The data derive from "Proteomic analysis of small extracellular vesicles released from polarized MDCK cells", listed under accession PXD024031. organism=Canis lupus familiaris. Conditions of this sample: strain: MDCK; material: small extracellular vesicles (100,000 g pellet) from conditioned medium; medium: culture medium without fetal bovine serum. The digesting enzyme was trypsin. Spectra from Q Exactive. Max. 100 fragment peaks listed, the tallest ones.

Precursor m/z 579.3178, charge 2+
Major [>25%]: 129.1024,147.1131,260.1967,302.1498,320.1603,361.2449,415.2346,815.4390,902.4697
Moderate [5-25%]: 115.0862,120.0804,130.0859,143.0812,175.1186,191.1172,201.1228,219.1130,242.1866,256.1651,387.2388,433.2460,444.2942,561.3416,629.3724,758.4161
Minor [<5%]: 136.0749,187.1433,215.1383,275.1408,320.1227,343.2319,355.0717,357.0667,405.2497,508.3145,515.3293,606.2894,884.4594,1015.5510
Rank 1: AAISGENAGLVR [0.99]
PTMs: none
Molecular formula: C48H84N16O17
Error: +0.9 ppm
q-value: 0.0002
Order not shown by the fragments: G9-V11
Assigned peaks:
| m/z | ion |
|---|---|
| 175.1186 | y1 |
| 444.2942 | y4 |
| 515.3293 | y5 |
| 629.3724 | y6 |
| 758.4161 | y7 |
| 815.4390 | y8 |
| 902.4697 | y9 |
| 1015.5510 | y10 |
| 143.0812 | b2 |
| 256.1651 | b3 |
| 115.0862 | a2 |